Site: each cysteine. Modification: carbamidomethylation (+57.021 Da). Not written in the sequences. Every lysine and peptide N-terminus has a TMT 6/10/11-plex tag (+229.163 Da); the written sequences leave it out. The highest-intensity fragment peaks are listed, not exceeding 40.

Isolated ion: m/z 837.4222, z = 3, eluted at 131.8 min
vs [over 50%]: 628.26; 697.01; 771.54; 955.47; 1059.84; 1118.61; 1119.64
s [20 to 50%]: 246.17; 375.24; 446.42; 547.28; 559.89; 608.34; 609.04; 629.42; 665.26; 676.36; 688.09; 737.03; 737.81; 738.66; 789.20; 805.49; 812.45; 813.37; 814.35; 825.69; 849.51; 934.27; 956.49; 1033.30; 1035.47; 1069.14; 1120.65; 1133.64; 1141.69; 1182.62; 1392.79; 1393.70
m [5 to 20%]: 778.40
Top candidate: GIEVPTEYPIFTEEETAEAR
How sure: 99%
Modifications: only the fixed ones; Elemental formula: C109[13C]4H173N24[15N]O39; Error: +0.8 ppm; Bond coverage: 13 of 19; Protein match: Calponin-homology (CH) domain-containing protein (PAPYR_2398, A0ABQ8UUW7); Residues: 135-154; Residues whose order the peaks leave open: G1-V4, P5-E7, A19-R20
Assigned peaks:
y2: 246.17
y3: 375.24
y4: 446.42
y5: 547.28
y6: 676.36
y7: 805.49
y8: 934.27
y9: 1035.47
y10: 1182.62
y12: 1392.79
y12++: 697.01
y13++: 778.40
b4: 628.26
b7: 955.47
b8: 1118.61
b9++: 608.34
b10++: 665.26
b12++: 789.20
b16++: 1033.30
b17-H2O++: 1059.84
b4 isotope: 629.42
b7 isotope: 956.49
b8 isotope: 1119.64
y12 isotope: 1393.70

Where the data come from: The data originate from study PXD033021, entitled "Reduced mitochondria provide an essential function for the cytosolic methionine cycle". Source species: Paratrimastix pyriformis. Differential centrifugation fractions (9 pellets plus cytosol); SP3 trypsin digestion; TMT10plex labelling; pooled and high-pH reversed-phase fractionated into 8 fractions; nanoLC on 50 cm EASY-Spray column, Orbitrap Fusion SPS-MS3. Sample details: material: cells; tmt channels: differential centrifugation subcellular fractions (LOPIT). Digestion was done with trypsin. Mass spectrometer Orbitrap Fusion, fragmentation CID. Fragments were measured at unit resolution, so match them within 0.5 m/z.